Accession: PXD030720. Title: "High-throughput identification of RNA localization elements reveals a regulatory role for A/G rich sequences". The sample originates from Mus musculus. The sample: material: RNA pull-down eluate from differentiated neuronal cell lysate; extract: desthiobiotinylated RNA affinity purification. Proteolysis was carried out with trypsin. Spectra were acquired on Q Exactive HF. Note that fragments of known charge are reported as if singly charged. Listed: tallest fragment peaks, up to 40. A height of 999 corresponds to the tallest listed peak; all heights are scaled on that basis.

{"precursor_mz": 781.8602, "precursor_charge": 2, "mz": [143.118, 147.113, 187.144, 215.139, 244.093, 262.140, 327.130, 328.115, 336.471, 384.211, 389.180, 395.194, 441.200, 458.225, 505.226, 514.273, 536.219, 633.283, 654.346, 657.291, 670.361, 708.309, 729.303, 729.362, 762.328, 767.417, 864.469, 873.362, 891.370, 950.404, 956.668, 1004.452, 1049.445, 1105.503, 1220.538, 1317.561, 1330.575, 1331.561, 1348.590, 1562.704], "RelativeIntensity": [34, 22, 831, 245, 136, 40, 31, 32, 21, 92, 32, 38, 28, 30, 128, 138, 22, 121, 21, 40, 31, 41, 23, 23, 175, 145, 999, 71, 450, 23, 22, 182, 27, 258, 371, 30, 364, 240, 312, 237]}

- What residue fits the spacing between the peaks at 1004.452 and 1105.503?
  gap=101.051; residue=threonine (T); residue mass=101.048

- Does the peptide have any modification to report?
  No, nothing to report.

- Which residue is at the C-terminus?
  The residue is lysine (K).

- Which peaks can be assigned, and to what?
  187.144: a2, 891.370: y7, 1220.538: y10, 1330.575: y11-H2O, 1348.590: y11, 1105.503: y9, 215.139: b2, 1331.561: y11-NH3, 1004.452: y8, 762.328: y6, 244.093: internal-QD, 505.226: y4, 633.283: y5, 873.362: y7-H2O, 262.140: y2, 458.225: b4, 441.200: b4-NH3, 147.113: y1, 654.346: b6-H2O

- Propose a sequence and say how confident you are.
  TIQDTLEEQNEDK
Assignment confidence: near certain, 99%

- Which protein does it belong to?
  DNA ligase 1 (Lig1, P37913), residues 132 to 144.